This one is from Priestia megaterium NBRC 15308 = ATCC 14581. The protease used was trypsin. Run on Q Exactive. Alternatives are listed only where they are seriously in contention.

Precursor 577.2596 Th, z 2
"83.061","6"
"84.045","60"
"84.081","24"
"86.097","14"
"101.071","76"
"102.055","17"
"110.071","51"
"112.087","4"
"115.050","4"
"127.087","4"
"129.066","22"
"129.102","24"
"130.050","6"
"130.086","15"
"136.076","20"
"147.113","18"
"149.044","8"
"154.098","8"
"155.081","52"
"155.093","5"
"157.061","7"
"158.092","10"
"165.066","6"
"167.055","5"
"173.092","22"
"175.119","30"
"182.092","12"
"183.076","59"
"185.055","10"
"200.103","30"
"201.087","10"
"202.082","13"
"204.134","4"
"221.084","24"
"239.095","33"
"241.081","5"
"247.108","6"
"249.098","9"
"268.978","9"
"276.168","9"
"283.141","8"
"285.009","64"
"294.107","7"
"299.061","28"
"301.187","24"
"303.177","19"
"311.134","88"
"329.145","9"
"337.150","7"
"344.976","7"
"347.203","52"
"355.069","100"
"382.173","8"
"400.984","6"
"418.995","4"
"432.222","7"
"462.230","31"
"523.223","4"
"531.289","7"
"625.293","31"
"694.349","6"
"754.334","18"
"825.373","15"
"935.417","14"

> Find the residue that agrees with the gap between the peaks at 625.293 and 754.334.
A gap of 129.041 fits glutamate (E), residue mass 129.043.

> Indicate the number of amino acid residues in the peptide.
The peptide is 10 residues long.

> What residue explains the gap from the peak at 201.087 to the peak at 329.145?
The spacing of 128.058 matches glutamine (Q), whose residue mass is 128.059.

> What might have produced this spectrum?
EAQAEYDATR (confidence 99%)

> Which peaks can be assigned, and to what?
- y1, 175.119
- y2, 276.168
- y3, 347.203
- y4, 462.230
- y5, 625.293
- y6, 754.334
- y7, 825.373
- b2, 201.087
- b3, 329.145
- y1-NH3, 158.092
- y8-H2O, 935.417
- b2-H2O, 183.076
- b3-H2O, 311.134
- b4-H2O, 382.173
- a1, 102.055
- a2, 173.092
- imm E-H2O, 84.045
- imm Q, 101.071
- imm R-NH3, 112.087
- imm Y, 136.076

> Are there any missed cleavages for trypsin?
No site was missed.

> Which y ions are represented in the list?
y1, y2, y3, y4, y5, y6 and y7.

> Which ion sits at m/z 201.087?
m/z: 201.087 | Ion: b2 | Description: the first 2 residues (EA), charge 1+